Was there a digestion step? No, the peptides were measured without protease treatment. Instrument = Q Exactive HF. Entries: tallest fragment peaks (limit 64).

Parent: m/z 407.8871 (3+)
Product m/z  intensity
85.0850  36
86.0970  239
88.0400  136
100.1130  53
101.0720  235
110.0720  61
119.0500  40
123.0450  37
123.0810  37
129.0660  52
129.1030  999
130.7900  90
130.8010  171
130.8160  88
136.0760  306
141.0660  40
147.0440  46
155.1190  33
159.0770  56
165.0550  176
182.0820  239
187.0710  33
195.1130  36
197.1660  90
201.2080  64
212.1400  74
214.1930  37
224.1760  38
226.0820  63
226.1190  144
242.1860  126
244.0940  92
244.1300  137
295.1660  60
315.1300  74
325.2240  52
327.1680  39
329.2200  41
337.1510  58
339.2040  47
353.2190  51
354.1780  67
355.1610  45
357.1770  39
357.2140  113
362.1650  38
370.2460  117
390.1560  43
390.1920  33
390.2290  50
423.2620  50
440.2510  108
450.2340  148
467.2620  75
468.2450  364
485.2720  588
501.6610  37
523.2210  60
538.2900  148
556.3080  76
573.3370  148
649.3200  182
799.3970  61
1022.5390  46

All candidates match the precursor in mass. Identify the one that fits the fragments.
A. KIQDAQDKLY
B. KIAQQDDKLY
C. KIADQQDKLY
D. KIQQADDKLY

KIQDAQDKLY, listed as A. Matched b and y ions per candidate: 9 for A, 6 for B, 7 for C and 7 for D.

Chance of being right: 99%
Fragment ions: [(86.10, "imm(L/I)"), (88.04, "imm(D)"), (101.07, "imm(Q)"), (136.08, "imm(Y)"), (182.08, "y1"), (214.19, "a2"), (224.18, "b2-H2O"), (242.19, "b2"), (295.17, "y2"), (315.13, "int(QDA)"), (353.22, "b3-NH3"), (357.18, "int(IQD)"), (357.21, "int(DKL)"), (370.25, "b3"), (423.26, "y3"), (467.26, "b4-H2O"), (468.25, "b4-NH3"), (485.27, "b4"), (538.29, "y4"), (556.31, "b5"), (649.32, "y5-NH3"), (799.40, "b7")]